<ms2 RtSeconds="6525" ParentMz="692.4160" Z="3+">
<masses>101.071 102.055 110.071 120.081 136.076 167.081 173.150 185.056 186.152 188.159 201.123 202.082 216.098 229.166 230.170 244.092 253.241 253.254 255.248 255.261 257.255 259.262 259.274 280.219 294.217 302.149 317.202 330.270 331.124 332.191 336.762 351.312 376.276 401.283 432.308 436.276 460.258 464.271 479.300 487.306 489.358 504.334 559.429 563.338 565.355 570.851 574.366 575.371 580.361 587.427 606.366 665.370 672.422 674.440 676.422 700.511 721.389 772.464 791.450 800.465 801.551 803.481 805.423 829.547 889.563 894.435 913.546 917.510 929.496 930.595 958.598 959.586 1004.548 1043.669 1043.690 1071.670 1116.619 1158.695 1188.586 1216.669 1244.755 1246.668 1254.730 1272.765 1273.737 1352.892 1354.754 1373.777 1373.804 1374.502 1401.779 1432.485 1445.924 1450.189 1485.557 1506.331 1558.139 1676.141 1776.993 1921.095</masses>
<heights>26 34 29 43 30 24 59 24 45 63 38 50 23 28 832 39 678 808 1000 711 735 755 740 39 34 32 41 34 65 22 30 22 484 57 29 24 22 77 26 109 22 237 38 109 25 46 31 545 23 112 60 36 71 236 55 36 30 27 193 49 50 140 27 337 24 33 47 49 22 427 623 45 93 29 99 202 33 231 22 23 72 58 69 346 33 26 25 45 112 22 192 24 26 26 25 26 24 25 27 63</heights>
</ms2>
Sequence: (tmt)-K(tmt)LEEISNEVAQK(tmt)
P(correct): 99%
Competing matches: none in contention
Modifications: a TMT 6/10/11-plex tag on the N-terminus, a TMT 6/10/11-plex tag on K1 and a TMT 6/10/11-plex tag on K12 | Error: +0.9 ppm | Matched intensity: 43% | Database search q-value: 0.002 | Protein: Vitellogenin (MGAL_10B083961, A0A8B6F3S5) | Protein positions: 1677-1688 | Precursor neutral mass: 2074.226 Da | Specificity: one end was not made by the enzyme
Fragment matches:
mz,ion
376.28,y1
504.33,y2
575.37,y3
674.44,y4
803.48,y5
1004.55,y7
1246.67,y9
587.43,b1
294.22,b1^2
700.51,b2
829.55,b3
958.60,b4
1071.67,b5
1158.70,b6
1272.77,b7
1401.78,b8
487.31,y2-17
570.85,b6-18^2
1254.73,b7-18
559.43,a1
801.55,a3
930.60,a4
1043.69,a5
1244.76,a7
1373.80,a8
331.12,int. SNE
101.07,immonium Q
102.06,immonium E
230.17,whole tag

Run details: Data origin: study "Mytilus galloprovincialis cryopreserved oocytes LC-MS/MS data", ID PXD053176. Source organism: Mytilus galloprovincialis. Sample conditions: material: oocytes; multiplexed conditions: seawater control, DMSO 1.5 M, ethylene glycol 1.5 M, each cryoprotectant with flash freezing or monitored slow freezing; fraction: 4. Digestion of the proteins employed trypsin. Run on LTQ Orbitrap Elite.